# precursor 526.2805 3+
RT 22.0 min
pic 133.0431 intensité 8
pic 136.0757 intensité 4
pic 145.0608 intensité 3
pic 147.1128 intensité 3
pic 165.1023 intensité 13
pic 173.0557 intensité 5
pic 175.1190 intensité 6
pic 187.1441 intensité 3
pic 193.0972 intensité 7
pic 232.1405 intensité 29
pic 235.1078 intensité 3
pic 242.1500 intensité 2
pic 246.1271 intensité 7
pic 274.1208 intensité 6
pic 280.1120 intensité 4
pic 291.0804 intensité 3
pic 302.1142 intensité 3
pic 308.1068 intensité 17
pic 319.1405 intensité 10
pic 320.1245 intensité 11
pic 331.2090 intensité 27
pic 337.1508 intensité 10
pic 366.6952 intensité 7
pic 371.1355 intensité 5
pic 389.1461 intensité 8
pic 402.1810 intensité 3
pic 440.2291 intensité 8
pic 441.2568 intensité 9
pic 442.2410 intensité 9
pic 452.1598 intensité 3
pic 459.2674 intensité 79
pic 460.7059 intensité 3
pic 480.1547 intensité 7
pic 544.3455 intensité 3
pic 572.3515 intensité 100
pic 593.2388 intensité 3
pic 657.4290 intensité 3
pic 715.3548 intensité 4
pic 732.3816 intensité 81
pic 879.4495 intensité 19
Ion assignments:
136.0757 → immonium Y
147.1128 → y1
193.0972 → a1
460.7059 → b6++
544.3455 → y5
657.4290 → y6
Possible peptides:
* (cam)-YHVYYHLVQVAK (confidence 35%)
Measured neutral mass: 1575.820 Da

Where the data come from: The sample under study is from Drosophila melanogaster. The sample: material: ovary; genotype: transgenic Zucchini-TurboID; treatment: bait: Zucchini-TurboID; extract: streptavidin-enriched biotinylated peptides. Digestion protease: trypsin. Peptides were fragmented with HCD and the spectra were recorded on Orbitrap Eclipse.